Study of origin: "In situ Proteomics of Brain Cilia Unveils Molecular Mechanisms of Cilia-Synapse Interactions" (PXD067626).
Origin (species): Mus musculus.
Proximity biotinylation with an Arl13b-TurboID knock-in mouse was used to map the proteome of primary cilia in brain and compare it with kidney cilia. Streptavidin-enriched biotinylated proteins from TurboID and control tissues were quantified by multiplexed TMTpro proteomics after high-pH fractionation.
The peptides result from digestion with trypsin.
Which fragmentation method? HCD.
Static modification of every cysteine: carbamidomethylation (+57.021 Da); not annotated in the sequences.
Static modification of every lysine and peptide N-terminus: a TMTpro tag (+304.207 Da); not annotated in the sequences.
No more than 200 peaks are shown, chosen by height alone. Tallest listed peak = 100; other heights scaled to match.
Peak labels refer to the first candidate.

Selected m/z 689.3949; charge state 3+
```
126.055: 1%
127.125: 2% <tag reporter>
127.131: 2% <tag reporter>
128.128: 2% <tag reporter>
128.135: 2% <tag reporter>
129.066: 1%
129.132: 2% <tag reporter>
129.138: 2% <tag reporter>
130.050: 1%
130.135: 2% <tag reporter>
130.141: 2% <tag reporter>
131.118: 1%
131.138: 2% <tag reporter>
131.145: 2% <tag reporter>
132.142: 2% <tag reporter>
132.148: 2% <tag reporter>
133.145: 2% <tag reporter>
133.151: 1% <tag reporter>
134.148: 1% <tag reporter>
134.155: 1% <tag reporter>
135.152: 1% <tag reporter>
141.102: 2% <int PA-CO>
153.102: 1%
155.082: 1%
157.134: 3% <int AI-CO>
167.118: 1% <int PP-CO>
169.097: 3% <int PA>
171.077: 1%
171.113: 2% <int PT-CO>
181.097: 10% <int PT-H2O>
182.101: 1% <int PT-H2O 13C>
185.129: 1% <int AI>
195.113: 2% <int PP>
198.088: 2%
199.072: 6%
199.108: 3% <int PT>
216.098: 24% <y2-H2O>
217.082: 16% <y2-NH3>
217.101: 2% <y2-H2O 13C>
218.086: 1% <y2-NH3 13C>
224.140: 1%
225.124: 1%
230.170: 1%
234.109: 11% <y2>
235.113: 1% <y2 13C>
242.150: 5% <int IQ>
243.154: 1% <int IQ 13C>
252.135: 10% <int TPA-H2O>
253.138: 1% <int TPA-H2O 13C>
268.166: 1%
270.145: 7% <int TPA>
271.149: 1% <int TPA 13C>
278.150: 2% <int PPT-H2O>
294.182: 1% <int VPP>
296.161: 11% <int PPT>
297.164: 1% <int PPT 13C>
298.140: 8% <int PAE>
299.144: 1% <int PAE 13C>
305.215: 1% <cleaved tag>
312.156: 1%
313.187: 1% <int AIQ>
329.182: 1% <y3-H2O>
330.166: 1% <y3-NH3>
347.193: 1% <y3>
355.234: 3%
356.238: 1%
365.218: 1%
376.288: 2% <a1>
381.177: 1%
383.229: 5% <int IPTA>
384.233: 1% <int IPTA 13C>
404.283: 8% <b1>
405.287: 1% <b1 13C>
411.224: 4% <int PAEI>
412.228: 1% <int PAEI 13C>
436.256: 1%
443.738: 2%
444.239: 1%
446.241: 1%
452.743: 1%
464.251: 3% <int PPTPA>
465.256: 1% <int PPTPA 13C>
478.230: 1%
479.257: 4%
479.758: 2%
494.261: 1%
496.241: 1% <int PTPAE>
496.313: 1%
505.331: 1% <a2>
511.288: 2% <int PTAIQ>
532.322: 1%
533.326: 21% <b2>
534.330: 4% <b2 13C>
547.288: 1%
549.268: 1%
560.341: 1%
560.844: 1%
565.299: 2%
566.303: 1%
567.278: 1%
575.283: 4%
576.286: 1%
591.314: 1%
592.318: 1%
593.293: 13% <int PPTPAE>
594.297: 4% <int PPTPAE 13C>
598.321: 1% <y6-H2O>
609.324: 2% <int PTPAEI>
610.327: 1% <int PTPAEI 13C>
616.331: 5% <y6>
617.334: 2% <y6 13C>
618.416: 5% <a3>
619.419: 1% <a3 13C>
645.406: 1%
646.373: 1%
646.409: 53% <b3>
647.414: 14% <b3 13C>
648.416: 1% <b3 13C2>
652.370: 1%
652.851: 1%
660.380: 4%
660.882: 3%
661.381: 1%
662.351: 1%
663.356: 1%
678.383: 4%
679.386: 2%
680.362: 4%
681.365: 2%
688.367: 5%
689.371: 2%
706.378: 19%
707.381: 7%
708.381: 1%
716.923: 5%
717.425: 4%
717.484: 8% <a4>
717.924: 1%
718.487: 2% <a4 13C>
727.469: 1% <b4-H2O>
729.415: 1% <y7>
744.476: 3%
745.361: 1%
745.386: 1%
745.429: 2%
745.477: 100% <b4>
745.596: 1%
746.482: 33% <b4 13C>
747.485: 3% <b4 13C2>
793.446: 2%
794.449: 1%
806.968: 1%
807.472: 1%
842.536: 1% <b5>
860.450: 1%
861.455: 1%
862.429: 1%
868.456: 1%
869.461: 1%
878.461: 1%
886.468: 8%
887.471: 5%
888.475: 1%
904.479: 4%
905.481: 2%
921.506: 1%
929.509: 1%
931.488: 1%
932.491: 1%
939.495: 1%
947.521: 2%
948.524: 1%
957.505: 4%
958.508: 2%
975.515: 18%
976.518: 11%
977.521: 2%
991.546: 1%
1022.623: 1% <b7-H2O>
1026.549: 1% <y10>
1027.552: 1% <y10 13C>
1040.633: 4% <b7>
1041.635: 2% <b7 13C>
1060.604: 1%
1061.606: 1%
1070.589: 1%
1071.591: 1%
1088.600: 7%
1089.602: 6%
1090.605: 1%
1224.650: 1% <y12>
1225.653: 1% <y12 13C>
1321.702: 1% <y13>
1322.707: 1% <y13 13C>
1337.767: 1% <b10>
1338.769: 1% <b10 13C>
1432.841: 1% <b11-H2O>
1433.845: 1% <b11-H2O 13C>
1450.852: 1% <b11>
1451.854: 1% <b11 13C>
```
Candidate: VELVPPTPAEIPTAIQS
Match probability: 99%
Molecular formula: C88[13C]7H157N19[15N]2O29; Theoretical neutral mass: 2065.1632 Da; Precursor mass error: -0.1 ppm; Share of listed intensity explained: 69%; Bond coverage: 10 of 16; Precursor neutral mass: 2065.163 Da; Specificity: one end was not made by the enzyme